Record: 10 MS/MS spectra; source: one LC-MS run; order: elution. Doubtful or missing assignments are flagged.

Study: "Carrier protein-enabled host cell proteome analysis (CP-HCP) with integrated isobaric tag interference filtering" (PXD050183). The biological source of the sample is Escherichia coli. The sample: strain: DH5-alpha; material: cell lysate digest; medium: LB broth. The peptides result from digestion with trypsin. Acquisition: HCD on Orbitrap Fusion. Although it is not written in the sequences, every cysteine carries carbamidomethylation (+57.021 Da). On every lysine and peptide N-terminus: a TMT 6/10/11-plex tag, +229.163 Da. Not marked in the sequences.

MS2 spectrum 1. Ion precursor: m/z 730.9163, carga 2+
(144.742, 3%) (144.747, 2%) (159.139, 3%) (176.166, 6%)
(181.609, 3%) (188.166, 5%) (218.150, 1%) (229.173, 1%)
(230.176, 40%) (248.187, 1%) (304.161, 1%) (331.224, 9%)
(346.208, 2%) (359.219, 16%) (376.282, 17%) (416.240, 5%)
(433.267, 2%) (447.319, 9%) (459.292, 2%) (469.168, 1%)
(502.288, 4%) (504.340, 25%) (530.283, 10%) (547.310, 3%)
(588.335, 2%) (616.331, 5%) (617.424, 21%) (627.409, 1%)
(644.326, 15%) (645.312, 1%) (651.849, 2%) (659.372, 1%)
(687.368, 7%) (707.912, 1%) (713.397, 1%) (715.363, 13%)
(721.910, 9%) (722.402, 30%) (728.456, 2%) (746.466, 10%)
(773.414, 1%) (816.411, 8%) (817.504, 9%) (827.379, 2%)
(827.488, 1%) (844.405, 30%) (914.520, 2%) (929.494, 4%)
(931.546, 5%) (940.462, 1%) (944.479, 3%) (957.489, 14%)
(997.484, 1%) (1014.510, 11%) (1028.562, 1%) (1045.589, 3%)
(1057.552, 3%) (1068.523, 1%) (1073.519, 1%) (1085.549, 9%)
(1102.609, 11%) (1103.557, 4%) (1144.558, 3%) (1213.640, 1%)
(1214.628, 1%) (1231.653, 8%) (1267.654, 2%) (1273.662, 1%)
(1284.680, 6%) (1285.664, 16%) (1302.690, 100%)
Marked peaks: 331.224 is a1, 359.219 is b1, 376.282 is y1, 416.240 is b2, 447.319 is y2, 502.288 is a3, 504.340 is y3, 530.283 is b3, 616.331 is a4, 617.424 is y4, 644.326 is b4, 687.368 is a5, 715.363 is b5, 721.910 is precursor-H2O++, 722.402 is precursor-NH3++, 728.456 is y5-H2O, 746.466 is y5, 816.411 is a6, 817.504 is y6, 827.379 is b6-NH3, 844.405 is b6, 914.520 is y7-NH3, 929.494 is a7, 931.546 is y7, 940.462 is b7-NH3, 957.489 is b7, 997.484 is b8-NH3, 1014.510 is b8, 1028.562 is y8-NH3, 1045.589 is y8, 1057.552 is a9, 1068.523 is b9-NH3, 1085.549 is b9, 1102.609 is y9
Sequences that fit:
  EGNNAELGAK - confident, 99%

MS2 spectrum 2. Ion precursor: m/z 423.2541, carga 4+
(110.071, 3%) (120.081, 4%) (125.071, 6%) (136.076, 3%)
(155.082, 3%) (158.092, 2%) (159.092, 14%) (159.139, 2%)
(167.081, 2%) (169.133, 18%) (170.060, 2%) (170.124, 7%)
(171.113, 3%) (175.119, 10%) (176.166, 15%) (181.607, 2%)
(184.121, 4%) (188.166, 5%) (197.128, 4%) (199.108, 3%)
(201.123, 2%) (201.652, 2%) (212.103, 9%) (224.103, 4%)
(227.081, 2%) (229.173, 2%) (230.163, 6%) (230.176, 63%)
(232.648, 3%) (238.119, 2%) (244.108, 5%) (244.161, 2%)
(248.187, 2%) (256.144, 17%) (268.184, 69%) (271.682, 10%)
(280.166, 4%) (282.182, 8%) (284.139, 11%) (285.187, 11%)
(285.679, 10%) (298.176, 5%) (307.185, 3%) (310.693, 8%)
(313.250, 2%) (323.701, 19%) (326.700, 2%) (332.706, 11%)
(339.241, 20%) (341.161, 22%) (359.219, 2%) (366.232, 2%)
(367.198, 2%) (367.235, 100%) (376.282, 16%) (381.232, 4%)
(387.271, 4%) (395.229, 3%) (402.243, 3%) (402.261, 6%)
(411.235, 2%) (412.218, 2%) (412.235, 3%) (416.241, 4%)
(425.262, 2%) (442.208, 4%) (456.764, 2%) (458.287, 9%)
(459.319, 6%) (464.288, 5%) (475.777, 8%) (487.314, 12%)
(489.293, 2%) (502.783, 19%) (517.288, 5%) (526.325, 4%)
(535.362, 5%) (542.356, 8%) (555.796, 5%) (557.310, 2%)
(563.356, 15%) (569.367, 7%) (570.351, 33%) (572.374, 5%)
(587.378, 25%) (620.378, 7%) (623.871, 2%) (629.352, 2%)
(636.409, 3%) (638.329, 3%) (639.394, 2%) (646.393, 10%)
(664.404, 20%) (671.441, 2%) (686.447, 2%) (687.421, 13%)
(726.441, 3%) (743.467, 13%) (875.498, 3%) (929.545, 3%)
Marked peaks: 110.071 is imm(H), 159.092 is imm(W), 184.121 is b1++, 201.123 is internal VT, 230.163 is y2++, 232.648 is b2++, 282.182 is b3++, 285.187 is y3-H2O++, 285.679 is y3-NH3++, 323.701 is b4-H2O++, 332.706 is b4++, 339.241 is a1, 367.235 is b1, 376.282 is y1, 381.232 is b5++, 456.764 is y6-NH3++, 459.319 is y2, 464.288 is b2, 502.783 is b7++, 535.362 is a3, 563.356 is b3, 569.367 is y3-H2O, 570.351 is y3-NH3, 587.378 is y3, 636.409 is a4, 646.393 is b4-H2O, 664.404 is b4, 686.447 is y4, 726.441 is y5-NH3, 743.467 is y5, 929.545 is y6
Sequences that fit:
  HPVTPWGVQT(-18.01)K - probable, 90%

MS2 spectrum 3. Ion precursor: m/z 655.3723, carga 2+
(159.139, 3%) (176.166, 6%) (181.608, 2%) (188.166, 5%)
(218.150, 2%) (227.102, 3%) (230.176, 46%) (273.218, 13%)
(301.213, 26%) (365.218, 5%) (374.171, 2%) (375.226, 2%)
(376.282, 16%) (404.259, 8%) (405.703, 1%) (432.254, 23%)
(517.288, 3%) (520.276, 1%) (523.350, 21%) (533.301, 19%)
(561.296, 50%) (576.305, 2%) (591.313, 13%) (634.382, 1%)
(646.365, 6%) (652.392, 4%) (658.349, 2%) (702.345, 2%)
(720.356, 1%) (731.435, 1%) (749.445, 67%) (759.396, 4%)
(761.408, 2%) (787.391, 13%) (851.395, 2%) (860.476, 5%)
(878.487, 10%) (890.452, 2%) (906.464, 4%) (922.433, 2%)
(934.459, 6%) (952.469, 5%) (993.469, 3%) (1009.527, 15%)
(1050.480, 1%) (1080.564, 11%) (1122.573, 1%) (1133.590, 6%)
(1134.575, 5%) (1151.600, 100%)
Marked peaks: 227.102 is internal EP, 273.218 is a1, 301.213 is b1, 375.226 is y4++, 376.282 is y1, 404.259 is a2, 432.254 is b2, 523.350 is y2, 533.301 is a3, 561.296 is b3, 634.382 is y3-H2O, 646.365 is precursor-H2O++, 652.392 is y3, 658.349 is b4, 731.435 is y4-H2O, 749.445 is y4, 759.396 is a5, 787.391 is b5, 860.476 is y5-H2O, 878.487 is y5, 906.464 is a6, 934.459 is b6, 1009.527 is y6
Sequences that fit:
  AMEPEFK - confident, 99%

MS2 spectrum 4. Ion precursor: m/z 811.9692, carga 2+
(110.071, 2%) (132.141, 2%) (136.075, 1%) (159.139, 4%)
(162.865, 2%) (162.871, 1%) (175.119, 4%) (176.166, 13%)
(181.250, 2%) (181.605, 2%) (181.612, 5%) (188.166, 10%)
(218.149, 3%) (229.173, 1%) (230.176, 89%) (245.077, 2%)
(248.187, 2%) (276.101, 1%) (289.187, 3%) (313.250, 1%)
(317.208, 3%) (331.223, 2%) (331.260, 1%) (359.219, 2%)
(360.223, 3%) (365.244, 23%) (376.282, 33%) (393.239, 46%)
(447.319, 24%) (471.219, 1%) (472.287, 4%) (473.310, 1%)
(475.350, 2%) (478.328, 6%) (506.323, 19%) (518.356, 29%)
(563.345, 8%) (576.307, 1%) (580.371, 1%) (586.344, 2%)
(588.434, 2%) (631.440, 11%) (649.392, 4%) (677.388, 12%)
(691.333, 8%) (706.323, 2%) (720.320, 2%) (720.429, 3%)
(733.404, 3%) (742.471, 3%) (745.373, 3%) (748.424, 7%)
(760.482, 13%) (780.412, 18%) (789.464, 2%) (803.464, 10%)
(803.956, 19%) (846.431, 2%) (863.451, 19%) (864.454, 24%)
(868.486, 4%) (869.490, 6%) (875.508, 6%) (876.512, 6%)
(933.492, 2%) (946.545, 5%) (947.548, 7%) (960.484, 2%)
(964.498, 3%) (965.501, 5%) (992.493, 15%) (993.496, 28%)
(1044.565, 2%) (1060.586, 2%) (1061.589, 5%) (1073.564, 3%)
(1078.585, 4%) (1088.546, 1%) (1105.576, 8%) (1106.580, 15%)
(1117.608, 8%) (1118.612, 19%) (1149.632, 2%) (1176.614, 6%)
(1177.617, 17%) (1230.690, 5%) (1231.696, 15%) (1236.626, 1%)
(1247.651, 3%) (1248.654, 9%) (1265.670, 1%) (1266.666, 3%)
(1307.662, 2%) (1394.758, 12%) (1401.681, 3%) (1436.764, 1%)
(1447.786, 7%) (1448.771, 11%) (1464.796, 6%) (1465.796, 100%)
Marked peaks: 136.075 is imm(Y), 365.244 is a1, 376.282 is y1, 393.239 is b1, 447.319 is y2, 478.328 is a2, 506.323 is b2, 518.356 is y3, 563.345 is b3, 631.440 is y4, 649.392 is a4, 677.388 is b4, 720.429 is a5, 742.471 is y5-H2O, 748.424 is b5, 760.482 is y5, 803.464 is precursor-NH3++, 846.431 is b6-NH3, 863.451 is b6, 875.508 is y6, 876.512 is y6 M+1, 946.545 is y7, 964.498 is a7, 992.493 is b7, 1060.586 is y8, 1088.546 is b8-NH3, 1105.576 is b8, 1117.608 is y9, 1176.614 is b9, 1230.690 is y10, 1247.651 is b10
Sequences that fit:
  YLGNADEIAAK - confident, 99%

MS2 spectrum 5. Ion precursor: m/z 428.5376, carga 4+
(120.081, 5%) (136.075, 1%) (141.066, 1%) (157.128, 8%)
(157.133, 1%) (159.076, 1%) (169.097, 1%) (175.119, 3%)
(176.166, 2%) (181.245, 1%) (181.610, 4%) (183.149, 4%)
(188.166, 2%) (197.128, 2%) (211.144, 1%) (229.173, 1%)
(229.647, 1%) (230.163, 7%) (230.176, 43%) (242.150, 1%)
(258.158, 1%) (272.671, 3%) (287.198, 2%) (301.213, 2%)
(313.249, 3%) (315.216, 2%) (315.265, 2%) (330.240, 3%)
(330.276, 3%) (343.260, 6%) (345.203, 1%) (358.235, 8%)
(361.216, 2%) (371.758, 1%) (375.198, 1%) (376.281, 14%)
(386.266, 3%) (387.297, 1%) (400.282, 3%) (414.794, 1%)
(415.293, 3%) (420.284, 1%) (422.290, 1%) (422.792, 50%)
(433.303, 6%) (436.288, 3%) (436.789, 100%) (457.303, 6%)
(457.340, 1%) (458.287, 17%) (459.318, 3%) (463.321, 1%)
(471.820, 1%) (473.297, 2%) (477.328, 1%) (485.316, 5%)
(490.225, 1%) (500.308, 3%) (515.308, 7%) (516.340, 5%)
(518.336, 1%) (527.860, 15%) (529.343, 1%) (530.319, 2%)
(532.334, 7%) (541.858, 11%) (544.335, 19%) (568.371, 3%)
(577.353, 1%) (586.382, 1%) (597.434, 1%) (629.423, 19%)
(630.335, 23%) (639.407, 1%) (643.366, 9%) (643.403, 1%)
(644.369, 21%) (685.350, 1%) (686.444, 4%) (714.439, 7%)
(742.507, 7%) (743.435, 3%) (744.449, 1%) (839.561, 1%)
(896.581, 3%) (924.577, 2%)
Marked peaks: 315.216 is y4++, 315.265 is a1, 343.260 is b1, 371.758 is y5++, 376.281 is y1, 415.293 is y2-H2O, 420.284 is y6++, 433.303 is y2, 436.789 is b4++, 458.287 is b2, 485.316 is b5++, 515.308 is b3, 516.340 is y3, 530.319 is internal DGK, 541.858 is b6++, 629.423 is y4, 742.507 is y5, 839.561 is y6
Sequences that fit:
  LDGKPLLT(-18.01)GK - probable, 90%

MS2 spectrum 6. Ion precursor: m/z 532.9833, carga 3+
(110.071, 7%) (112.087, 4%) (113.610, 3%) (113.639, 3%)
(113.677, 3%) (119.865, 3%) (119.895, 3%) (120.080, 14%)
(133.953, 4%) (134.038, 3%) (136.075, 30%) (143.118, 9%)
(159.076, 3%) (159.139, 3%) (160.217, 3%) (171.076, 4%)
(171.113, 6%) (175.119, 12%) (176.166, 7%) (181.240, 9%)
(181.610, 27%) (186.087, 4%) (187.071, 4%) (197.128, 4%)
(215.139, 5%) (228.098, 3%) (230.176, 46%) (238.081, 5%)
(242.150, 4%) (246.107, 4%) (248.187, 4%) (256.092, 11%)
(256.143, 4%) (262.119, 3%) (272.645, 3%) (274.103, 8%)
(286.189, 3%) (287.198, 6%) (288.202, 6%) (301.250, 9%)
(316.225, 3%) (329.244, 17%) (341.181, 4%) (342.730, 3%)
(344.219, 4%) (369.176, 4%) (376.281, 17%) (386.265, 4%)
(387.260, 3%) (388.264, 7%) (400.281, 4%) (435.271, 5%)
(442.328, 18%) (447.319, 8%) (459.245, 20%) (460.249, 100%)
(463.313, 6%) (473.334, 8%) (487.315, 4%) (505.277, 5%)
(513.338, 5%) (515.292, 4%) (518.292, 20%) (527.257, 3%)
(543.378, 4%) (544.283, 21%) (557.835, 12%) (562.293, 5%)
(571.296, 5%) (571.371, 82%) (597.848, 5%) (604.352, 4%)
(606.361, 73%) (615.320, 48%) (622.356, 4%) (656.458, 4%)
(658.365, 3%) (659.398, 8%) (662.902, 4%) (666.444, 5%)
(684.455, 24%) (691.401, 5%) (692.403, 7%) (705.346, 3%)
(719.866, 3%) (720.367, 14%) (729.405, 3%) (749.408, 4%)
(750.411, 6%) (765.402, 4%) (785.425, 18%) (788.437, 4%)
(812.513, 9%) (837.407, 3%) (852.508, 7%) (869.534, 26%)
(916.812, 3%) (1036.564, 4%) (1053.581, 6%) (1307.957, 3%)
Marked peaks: 112.087 is imm(R-NH3), 175.119 is y1, 228.098 is internal GT(-18.01)S, 242.150 is internal GIA, 272.645 is y6++, 301.250 is a1, 329.244 is b1, 442.328 is b2, 505.277 is y11-NH3++, 527.257 is y6-NH3, 543.378 is a3, 544.283 is y6, 571.371 is b3, 615.320 is y7, 656.458 is a4, 666.444 is b4-H2O, 684.455 is b4, 785.425 is y9, 812.513 is b5, 852.508 is b6-NH3, 869.534 is b6
Sequences that fit:
  VIELQGIAGT(-18.01)SAAR - possible, 45%
  VIELQGIAGTS(-18.01)AAR - unlikely, 30%
  another sequence or form - unlikely, 25%
The fragments leave the site open.

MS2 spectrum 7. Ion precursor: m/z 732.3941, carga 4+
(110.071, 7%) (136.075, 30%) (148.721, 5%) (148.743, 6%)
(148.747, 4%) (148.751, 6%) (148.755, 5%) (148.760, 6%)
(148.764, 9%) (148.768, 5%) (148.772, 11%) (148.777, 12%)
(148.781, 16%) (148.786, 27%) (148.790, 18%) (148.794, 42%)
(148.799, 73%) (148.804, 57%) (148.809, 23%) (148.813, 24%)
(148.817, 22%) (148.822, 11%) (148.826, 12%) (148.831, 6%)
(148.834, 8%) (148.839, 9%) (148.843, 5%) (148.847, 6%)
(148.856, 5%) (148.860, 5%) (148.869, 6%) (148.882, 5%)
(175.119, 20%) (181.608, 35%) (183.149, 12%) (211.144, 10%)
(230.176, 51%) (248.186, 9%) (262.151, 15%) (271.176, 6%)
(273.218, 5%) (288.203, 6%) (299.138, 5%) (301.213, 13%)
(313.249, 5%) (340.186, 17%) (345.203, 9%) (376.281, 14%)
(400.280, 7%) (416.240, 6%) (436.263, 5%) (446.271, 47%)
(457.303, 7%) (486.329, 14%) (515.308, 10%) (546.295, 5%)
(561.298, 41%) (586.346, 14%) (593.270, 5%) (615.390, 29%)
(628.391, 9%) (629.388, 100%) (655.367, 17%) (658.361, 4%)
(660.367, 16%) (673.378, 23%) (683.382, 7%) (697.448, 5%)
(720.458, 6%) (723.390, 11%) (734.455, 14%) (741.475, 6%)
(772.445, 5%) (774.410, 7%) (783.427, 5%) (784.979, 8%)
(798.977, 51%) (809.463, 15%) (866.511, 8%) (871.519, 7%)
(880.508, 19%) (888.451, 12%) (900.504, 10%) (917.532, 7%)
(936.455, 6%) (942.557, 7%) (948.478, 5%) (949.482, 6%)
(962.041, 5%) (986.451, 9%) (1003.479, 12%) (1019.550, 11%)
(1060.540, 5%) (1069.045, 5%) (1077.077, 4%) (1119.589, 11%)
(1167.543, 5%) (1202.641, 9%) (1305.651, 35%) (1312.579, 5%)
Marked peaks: 136.075 is imm(Y), 175.119 is y1, 271.176 is y2-NH3, 273.218 is a1, 288.203 is y2, 301.213 is b1, 340.186 is internal PLE, 400.280 is b2, 446.271 is y4, 457.303 is b3, 561.298 is y5, 586.346 is b4, 629.388 is b8++, 655.367 is b5-H2O, 660.367 is y6, 673.378 is b5, 697.448 is internal KPLE, 734.455 is b10++, 772.445 is b6, 774.410 is y7, 798.977 is b11++, 871.519 is b12-H2O++, 880.508 is b12++, 888.451 is y8, 900.504 is b7, 962.041 is b13++, 986.451 is y9-NH3, 1003.479 is y9, 1019.550 is b14++, 1069.045 is y16-NH3++, 1312.579 is y11-NH3
Sequences that fit:
  AVGESVQKPLEYYDNNVN(+0.98)GTLR selected as M+1 - probable, 90%

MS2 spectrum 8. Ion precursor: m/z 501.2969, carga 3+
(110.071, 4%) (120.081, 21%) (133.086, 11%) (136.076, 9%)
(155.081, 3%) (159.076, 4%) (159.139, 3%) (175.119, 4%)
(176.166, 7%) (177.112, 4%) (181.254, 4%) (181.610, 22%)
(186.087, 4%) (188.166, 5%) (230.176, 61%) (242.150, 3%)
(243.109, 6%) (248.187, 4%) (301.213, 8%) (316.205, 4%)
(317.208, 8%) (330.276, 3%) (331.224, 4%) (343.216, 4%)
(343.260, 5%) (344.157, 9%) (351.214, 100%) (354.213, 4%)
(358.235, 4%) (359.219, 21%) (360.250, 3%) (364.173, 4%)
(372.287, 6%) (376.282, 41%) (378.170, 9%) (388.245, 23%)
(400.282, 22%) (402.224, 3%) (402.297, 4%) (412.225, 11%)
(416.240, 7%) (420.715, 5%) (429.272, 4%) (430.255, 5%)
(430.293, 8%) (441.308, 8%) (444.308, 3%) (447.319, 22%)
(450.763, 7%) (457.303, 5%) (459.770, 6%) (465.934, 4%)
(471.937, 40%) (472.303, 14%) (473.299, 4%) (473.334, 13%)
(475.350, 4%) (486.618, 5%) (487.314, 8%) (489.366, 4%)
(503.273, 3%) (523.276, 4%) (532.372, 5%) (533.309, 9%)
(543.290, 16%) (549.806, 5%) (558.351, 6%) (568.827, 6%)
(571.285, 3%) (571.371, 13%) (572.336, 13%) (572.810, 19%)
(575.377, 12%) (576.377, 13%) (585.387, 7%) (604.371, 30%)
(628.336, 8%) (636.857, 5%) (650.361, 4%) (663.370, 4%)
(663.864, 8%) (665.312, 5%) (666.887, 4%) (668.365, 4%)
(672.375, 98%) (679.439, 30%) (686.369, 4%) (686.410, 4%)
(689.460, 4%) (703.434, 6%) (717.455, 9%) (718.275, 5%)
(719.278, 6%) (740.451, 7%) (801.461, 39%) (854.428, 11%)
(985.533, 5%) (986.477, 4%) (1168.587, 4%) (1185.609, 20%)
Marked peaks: 120.081 is imm(F), 331.224 is a1, 359.219 is b1, 376.282 is y1, 444.308 is a2, 472.303 is b2, 475.350 is y2, 532.372 is y3, 572.336 is y8++, 585.387 is b3, 679.439 is y4
Sequences that fit:
  ELITDFGVK and a sodium ion in place of a proton (+21.982 Da), position not fixed by the fragments - possible, 40%
  another sequence or form - possible, 60%

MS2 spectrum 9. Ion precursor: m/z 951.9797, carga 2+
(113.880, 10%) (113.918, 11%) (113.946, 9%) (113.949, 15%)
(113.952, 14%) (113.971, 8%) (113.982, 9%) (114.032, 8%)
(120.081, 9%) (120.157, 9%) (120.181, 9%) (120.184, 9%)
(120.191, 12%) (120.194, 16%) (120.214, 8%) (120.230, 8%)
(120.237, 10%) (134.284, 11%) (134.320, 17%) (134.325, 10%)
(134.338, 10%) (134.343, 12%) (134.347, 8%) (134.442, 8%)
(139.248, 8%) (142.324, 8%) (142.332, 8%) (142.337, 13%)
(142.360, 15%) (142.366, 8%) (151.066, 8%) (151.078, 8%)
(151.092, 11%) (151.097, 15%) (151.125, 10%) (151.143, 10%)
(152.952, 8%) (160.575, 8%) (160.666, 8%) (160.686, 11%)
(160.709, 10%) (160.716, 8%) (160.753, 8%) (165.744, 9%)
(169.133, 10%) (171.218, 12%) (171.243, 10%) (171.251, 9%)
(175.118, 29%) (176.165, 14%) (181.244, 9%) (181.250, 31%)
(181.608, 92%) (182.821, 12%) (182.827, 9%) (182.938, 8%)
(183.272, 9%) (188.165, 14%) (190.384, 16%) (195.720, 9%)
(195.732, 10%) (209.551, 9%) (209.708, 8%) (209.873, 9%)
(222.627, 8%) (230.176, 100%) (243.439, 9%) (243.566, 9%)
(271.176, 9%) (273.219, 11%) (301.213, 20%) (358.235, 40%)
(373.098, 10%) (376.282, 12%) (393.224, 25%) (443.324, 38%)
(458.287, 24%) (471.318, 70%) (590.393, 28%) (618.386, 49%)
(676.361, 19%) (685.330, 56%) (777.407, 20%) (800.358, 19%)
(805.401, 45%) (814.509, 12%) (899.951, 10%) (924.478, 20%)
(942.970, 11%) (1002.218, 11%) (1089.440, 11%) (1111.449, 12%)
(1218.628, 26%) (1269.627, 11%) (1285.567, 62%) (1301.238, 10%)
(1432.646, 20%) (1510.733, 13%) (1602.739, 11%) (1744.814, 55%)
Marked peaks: 120.081 is imm(F), 175.118 is y1, 301.213 is b1, 358.235 is b2, 393.224 is y3, 443.324 is a3, 471.318 is b3, 590.393 is a4, 618.386 is b4, 685.330 is y5, 800.358 is y6, 814.509 is b6, 942.970 is precursor-H2O++, 1089.440 is y9, 1218.628 is b10, 1285.567 is y11, 1432.646 is y12, 1510.733 is b12, 1602.739 is y14
Sequences that fit:
  AGLFPVSSDDYEAFR - confident, 99%

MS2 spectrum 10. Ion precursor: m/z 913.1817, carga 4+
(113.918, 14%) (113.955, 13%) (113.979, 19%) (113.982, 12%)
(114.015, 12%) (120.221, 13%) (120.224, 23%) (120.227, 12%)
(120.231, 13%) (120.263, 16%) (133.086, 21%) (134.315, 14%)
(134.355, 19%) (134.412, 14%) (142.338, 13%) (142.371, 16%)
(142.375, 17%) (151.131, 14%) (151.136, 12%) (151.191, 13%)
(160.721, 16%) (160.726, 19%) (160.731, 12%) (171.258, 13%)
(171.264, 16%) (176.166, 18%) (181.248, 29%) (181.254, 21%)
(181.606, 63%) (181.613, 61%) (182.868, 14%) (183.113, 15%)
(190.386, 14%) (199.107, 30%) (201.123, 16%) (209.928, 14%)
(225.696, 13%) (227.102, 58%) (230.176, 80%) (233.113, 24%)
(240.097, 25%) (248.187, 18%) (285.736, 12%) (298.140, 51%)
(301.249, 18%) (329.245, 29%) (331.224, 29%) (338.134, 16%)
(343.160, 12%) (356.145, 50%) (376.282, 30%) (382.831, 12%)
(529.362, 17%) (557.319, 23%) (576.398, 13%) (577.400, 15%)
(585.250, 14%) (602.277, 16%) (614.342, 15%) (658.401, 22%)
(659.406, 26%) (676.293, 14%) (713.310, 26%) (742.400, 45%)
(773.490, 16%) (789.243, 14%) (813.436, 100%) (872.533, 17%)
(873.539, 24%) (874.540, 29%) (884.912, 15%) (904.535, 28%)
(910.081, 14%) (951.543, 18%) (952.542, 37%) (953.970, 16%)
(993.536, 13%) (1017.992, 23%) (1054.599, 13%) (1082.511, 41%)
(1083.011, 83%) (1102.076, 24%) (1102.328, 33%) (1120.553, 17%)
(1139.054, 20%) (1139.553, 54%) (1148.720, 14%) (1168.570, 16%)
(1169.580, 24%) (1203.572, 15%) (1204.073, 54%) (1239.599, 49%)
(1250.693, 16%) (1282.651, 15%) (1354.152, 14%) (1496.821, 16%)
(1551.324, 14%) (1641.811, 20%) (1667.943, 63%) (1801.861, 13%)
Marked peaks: 233.113 is y2, 331.224 is b1, 343.160 is y3-H2O, 557.319 is b3, 614.342 is b4, 742.400 is b5, 813.436 is b6, 1017.992 is b16++, 1082.511 is b17++, 1083.011 is b17++ M+1, 1139.054 is b18++, 1168.570 is b9, 1203.572 is b19++
Sequences that fit:
  TPEGQAPEEIIMDQHEEIEAVEPEASAEQVD - probable, 90%